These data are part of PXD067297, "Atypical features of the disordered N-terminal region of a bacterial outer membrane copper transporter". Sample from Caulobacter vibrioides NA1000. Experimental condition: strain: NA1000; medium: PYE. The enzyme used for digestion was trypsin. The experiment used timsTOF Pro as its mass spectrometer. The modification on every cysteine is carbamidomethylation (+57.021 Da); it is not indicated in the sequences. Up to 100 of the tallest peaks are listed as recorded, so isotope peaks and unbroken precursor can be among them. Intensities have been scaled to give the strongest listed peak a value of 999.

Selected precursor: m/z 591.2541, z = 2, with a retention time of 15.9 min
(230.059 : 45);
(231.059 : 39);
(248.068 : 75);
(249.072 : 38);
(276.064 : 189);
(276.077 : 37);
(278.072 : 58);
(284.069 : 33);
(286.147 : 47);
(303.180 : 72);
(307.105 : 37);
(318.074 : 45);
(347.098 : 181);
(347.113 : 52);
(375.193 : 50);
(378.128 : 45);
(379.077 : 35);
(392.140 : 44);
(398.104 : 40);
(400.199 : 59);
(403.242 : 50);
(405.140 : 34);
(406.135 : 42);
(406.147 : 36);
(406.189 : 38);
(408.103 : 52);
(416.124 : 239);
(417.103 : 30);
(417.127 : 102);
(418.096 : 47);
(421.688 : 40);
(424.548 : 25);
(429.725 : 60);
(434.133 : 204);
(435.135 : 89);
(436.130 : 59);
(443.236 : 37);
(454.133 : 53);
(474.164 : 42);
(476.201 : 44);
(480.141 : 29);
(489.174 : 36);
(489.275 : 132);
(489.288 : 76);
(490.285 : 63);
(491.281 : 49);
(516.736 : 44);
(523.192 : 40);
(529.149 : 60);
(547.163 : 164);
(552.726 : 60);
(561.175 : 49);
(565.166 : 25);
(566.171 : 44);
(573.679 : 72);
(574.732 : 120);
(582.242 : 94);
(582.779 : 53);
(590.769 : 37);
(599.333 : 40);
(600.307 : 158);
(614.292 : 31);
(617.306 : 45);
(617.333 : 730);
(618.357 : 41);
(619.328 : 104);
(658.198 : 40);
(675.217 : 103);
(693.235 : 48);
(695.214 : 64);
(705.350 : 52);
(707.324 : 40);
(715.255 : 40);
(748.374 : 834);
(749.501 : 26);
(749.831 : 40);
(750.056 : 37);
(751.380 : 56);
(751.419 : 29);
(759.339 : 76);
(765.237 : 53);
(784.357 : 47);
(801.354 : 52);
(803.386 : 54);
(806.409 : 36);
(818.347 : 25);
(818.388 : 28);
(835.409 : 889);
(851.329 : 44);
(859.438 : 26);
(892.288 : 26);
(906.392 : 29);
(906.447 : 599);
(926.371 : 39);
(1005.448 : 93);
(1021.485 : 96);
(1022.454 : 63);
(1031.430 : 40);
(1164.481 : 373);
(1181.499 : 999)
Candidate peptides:
* CDASMQSVQR (confident, 99%)
Modified residues: only the fixed ones
Formula: C44H76N16O18S2
Monoisotopic mass: 1180.4965 Da
Matched intensity: 61%
Bonds covered: 7 of 9
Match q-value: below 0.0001
Protein match: Zn finger TFIIB-family transcription factor (CCNA_02595, A0A0H3CCI4)
Protein positions: 9-18
Measured neutral mass: 1180.494 Da
Termini: one end was not made by the enzyme
Residues the ladder does not order: S7-V8, Q9-R10
Assignments:
  1181.499 precursor+
  835.409 y7+
  748.374 y6+
  617.333 y5+
  906.447 y8+
  416.124 b4-H2O+
  434.133 b4+
  276.064 b2+
  347.098 b3+
  547.163 b5-H2O+
  600.307 y5-NH3+
  489.275 y4+
  675.217 b6-H2O+
  417.127 b4-H2O+ isotope
  1021.485 y9+
  582.242 precursor-H2O++
  435.135 b4+ isotope
  248.068 a2+
  303.180 y2+
  693.235 b6+
  286.147 y2-NH3+
  599.333 y5-H2O+
  405.140 int(DASM)
  818.388 y7-NH3+
  565.166 b5+